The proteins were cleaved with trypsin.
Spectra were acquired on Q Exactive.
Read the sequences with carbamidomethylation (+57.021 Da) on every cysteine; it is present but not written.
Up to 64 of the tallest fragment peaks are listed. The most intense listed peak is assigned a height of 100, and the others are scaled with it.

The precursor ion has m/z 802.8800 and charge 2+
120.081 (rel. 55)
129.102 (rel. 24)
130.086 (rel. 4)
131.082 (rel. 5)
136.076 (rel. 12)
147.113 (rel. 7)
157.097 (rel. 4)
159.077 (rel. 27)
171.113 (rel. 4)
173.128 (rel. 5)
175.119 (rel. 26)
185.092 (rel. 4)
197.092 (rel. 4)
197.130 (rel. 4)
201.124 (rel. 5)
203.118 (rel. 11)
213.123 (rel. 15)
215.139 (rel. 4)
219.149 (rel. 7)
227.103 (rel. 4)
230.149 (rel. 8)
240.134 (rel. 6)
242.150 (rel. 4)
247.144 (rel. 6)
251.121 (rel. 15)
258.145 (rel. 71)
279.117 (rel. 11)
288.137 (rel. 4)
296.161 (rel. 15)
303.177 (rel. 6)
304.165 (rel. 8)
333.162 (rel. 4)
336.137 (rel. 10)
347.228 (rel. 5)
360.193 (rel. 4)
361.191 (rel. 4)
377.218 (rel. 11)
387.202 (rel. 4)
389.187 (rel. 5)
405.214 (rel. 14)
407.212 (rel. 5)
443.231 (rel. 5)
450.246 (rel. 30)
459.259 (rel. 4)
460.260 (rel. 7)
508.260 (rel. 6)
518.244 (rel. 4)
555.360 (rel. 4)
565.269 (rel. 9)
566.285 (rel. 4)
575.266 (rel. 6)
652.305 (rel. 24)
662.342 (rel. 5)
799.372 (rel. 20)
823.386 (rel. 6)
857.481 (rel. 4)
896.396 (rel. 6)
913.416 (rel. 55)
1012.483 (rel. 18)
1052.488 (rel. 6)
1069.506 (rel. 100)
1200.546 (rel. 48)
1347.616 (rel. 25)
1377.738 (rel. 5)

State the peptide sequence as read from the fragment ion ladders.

A precursor at m/z 802.8800 with charge 2+ means a neutral mass of 1603.745 Da.

The y ladder begins at 19.018 (water plus a proton) and is read from the C-terminus:
y1 175.119: +156.101 = R
y2 303.177: +128.058 = Q
y3 450.246: +147.069 = F
y4 565.269: +115.023 = D
y5 652.305: +87.036 = S
y6 799.372: +147.067 = F
y7 913.416: +114.044 = N
y8 1012.483: +99.067 = V
y9 1069.506: +57.023 = G
y10 1200.546: +131.040 = M
y11 1347.616: +147.070 = F
MH+ - last y ion: 257.14 = tentatively E + K, or R + T, order unknown

With a proton (1.007) as the starting point, the b ladder from the N-terminus reads:
b2 159.077: +158.070 = tentatively A + S, or G + T, order unknown
b3 258.145: +99.068 = V
b4 405.214: +147.069 = F

The steps fix [158.070 Da]VFMGVNFSDFQR, where a mass stands for residues that they leave open.

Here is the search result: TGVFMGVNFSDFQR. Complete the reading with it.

Gap 158.070 -> TG (158.069)
Its calculated mass is 1603.745 Da, and the precursor gives 1603.745.

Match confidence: confident, 99%
Peak annotations: 120.08 imm. F; 129.10 internal GV-28; 131.08 a2; 157.10 internal GV; 159.08 b2; 175.12 y1; 219.15 internal VF-28; 230.15 a3; 240.13 b3-18; 247.14 internal VF; 251.12 internal FM-28; 258.15 b3; 279.12 internal FM; 288.14 internal MGV; 303.18 y2; 304.17 internal GVF; 336.14 internal FMG; 377.22 a4; 387.20 b4-18; 405.21 b4; 450.25 y3; 518.24 b5-18; 565.27 y4; 575.27 b6-18; 652.31 y5; 799.37 y6; 896.40 y7-17; 913.42 y7; 1012.48 y8; 1052.49 y9-17; 1069.51 y9; 1200.55 y10; 1347.62 y11